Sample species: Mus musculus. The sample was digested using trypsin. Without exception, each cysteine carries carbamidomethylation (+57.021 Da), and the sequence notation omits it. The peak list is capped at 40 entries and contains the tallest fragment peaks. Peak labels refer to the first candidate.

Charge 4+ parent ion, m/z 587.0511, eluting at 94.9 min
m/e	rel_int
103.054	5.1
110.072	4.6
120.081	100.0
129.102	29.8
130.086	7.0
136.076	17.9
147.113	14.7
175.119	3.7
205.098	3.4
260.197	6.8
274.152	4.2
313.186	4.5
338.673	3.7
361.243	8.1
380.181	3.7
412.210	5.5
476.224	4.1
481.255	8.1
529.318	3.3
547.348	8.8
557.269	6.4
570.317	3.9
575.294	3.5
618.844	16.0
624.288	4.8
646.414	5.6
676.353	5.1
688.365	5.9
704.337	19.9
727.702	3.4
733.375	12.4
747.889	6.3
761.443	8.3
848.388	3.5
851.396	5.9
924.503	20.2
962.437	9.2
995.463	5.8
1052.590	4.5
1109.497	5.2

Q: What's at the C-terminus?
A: Lysine, symbol K.

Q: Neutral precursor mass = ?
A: 2344.175 Da, obtained as 4 × (m/z − 1.00728).

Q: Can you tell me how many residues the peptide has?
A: Residue count: 21.

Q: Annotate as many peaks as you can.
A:
| m/z | ion |
|---|---|
| 147.113 | y1 |
| 260.197 | y2 |
| 361.243 | y3 |
| 547.348 | y5 |
| 646.414 | y6 |
| 761.443 | y7 |
| 924.503 | y8 |
| 1052.590 | y9 |
| 570.317 | y10(2+) |
| 618.844 | y11(2+) |
| 747.889 | y14(2+) |
| 733.375 | y20(3+) |
| 205.098 | b2 |
| 476.224 | b4 |
| 575.294 | b5 |
| 704.337 | b6 |
| 851.396 | b7 |
| 995.463 | b9 |
| 1109.497 | b10 |
| 129.102 | y1-H2O |
| 130.086 | y1-NH3 |
| 313.186 | internal PSK |
| 120.081 | imm. F |
| 136.076 | imm. Y |

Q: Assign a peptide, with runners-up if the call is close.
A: FGDRVEFSGNPSKYDVSVTLK
Conf.: confident, 99%